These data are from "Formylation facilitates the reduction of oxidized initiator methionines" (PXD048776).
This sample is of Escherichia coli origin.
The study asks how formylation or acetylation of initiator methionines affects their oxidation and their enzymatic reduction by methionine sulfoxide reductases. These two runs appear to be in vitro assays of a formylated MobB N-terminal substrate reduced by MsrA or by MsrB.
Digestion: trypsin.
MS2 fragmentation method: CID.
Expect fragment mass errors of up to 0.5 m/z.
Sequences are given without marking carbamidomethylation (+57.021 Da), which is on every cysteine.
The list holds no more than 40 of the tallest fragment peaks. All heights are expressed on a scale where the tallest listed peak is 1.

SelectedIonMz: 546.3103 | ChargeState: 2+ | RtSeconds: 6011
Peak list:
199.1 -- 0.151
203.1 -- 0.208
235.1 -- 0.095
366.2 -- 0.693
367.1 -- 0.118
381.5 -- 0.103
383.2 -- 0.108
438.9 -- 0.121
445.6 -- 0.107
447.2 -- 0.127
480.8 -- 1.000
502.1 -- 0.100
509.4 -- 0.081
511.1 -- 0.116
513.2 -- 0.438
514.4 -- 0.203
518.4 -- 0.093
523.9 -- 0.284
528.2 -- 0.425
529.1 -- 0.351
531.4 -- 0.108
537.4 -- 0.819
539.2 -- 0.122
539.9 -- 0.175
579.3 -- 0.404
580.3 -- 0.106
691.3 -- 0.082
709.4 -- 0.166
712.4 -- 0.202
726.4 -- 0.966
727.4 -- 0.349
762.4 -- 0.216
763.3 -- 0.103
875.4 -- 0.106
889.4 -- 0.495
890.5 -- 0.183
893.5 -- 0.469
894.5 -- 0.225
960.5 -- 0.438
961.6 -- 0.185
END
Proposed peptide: VVPSPVFYAL (99%)
Modifications: none | Calculated monoisotopic mass: 1090.6063 Da | Precursor error: -0.2 ppm | Cleavages seen: 6 of 9 | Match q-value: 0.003 | Protein's organism: Escherichia coli | Precursor neutral mass: 1090.606 Da
Peak annotations: y2 = 203.1 | y3 = 366.2 | y4 = 513.2 | y6 = 709.4 | y8 = 893.5 | b2 = 199.1 | b4 = 383.2 | b6 = 579.3 | b7 = 726.4 | b8 = 889.4 | b9 = 960.5 | y8-H2O = 875.4 | precursor-H2O++ = 537.4 | y3 isotope = 367.1 | y4 isotope = 514.4 | b6 isotope = 580.3 | b7 isotope = 727.4 | b8 isotope = 890.5 | y8 isotope = 894.5 | b9 isotope = 961.6